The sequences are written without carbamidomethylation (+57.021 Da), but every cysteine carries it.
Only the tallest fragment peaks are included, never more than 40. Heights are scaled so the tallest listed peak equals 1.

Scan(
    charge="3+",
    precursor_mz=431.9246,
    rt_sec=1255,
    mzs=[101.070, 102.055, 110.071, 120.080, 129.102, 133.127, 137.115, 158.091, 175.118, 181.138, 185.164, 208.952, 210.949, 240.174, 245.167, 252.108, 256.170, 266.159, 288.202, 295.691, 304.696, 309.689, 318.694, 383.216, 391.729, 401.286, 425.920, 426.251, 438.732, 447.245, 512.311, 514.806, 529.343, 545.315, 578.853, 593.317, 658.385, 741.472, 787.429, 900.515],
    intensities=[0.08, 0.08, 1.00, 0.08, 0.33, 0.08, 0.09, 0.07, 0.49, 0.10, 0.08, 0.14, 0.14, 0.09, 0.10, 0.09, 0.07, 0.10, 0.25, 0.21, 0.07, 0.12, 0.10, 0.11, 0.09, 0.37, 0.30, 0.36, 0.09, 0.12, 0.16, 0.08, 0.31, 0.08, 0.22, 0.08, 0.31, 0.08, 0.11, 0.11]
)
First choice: HKKLEEQILR (99%)
Elemental formula: C57H100N18O16 | Theoretical neutral mass: 1292.7565 Da | Share of listed intensity explained: 73% | From protein: PAXIP1-associated glutamate-rich protein 1 (PAGR1, Q9BTK6) | Organism: Homo sapiens | Precursor neutral mass: 1292.752 Da
Assigned peaks: [(175.12, "y1"), (288.20, "y2"), (401.29, "y3"), (529.34, "y4"), (658.39, "y5"), (787.43, "y6"), (900.52, "y7"), (514.81, "y8^2"), (578.85, "y9^2"), (266.16, "b2"), (318.69, "b5^2"), (383.22, "b6^2"), (447.25, "b7^2"), (158.09, "y1-NH3"), (512.31, "y4-NH3"), (245.17, "b4-H2O^2"), (309.69, "b5-H2O^2"), (438.73, "b7-NH3^2"), (425.92, "precursor-H2O^3"), (426.25, "precursor-NH3^3"), (101.07, "imm(Q)"), (102.06, "imm(E)"), (110.07, "imm(H)")]

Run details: The biological source of the sample is Homo sapiens. The sample: extract: whole proteome; method: triplex SILAC (light/medium/heavy), basic reversed-phase fractionation, Q Exactive; silac mix: light lenalidomide 1 uM, medium lenalidomide 10 uM, heavy DMSO; fraction: 21. Protease: trypsin. Fragmentation technique: HCD.